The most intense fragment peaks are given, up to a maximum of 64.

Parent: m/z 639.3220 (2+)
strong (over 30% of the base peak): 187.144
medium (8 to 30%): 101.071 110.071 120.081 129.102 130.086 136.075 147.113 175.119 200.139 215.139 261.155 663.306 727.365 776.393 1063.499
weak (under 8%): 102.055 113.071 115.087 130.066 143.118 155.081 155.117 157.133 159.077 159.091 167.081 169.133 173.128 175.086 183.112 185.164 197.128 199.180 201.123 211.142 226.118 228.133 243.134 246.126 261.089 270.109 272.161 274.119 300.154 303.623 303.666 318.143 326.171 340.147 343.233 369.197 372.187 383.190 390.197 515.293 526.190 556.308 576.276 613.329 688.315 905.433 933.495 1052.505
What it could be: {"TLGTEISWENK": "confident"}
Modifications: none
Chemical formula: C56H88N14O20
Theoretical neutral mass: 1276.6299 Da
Precursor error: -0.4 ppm
Bond coverage: 9 of 10
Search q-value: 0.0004
Source protein: Non-selective voltage-gated ion channel VDAC3 (VDAC3, Q9Y277)
Position in protein: 80-90
Protein's organism: Homo sapiens
Observed mass: 1276.629 Da
Residues whose order the peaks leave open: T1-L2
What each peak is: y1 +K at 147.113 | y2 +N at 261.155 | y3 +E at 390.197 | y4 +W at 576.276 | y5 +S at 663.306 | y6 +I at 776.393 | y7 +E at 905.433 | y9 +GT at 1063.499 | b2 +TL at 215.139 | b3 +G at 272.161 | y1-H2O at 129.102 | y1-NH3 at 130.086 | y3-H2O at 372.187 | b2-H2O at 197.128 | a2 at 187.144 | internal-GT at 159.077 | internal-IS-CO at 173.128 | internal-IS-H2O at 183.112 | internal-IS at 201.123 | internal-EI at 243.134 | internal-SW at 274.119 | immonium E at 102.055 | immonium W at 159.091

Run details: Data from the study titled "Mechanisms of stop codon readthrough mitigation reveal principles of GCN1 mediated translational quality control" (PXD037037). The study covers Caenorhabditis elegans and Homo sapiens. The protease used was trypsin. Instrument = Q Exactive HF; fragmentation = HCD.